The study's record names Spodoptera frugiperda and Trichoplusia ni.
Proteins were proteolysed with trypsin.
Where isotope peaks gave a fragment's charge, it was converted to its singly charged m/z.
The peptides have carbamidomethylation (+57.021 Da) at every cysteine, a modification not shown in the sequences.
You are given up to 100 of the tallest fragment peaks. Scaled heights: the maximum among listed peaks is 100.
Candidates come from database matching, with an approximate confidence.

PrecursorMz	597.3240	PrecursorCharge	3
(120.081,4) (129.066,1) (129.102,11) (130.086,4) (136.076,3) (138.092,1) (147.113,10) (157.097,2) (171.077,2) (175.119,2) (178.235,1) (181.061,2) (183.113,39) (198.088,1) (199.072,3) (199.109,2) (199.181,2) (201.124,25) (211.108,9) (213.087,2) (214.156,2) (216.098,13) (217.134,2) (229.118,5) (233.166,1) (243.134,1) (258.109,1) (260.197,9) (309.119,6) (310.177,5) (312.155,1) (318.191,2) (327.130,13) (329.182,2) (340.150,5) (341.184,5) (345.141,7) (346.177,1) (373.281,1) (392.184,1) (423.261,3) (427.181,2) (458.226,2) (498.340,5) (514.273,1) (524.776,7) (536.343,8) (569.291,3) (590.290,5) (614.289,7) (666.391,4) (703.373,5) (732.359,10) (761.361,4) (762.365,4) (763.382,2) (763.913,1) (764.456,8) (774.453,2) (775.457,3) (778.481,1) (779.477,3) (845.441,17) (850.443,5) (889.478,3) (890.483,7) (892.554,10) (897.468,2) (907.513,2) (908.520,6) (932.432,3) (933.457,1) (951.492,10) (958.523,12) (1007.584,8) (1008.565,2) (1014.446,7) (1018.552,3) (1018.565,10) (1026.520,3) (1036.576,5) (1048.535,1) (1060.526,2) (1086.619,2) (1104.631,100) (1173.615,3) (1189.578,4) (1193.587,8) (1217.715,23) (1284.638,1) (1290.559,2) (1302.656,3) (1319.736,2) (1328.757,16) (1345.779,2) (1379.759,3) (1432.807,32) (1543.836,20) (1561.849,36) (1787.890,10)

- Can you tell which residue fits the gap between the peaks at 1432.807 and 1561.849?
  Gap of 129.042 observed, consistent with residue mass 129.043 for glutamate (E).

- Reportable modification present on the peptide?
  No.

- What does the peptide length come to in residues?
  A total of 15 residues.

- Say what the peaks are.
  147.113 → y1
260.197 → y2
373.281 → y3
536.343 → y4
764.456 → y6
892.554 → y7
1007.584 → y8
1104.631 → y9
1217.715 → y10
1345.779 → y11
1432.807 → y12
1561.849 → y13
229.118 → b2
1026.520 → b9
129.102 → y1-H2O
130.086 → y1-NH3
1086.619 → y9-H2O
1328.757 → y11-NH3
1543.836 → y13-H2O
211.108 → b2-H2O
340.150 → b3-H2O
427.181 → b4-H2O
201.124 → a2
198.088 → internal SQ-H2O
213.087 → internal PD
216.098 → internal SQ
327.130 → internal ESQ-H2O
329.182 → internal SQL
341.184 → internal PDK
345.141 → internal ESQ
392.184 → internal VEY
458.226 → internal ESQL
569.291 → internal PDKVE
732.359 → internal PDKVEY
136.076 → Imm-Y

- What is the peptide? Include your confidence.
    EVESQLPDKVEYIIK (0.99)

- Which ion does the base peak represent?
  The ion at m/z 1104.631 is y9, corresponding to the last 9 residues (PDKVEYIIK), charge 1+.

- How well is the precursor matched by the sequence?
  The mass error is -0.4 ppm, as the calculated m/z is 597.3243.

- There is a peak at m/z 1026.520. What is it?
  mz=1026.520; ion=b9; description=the first 9 residues (EVESQLPDK), charge 1+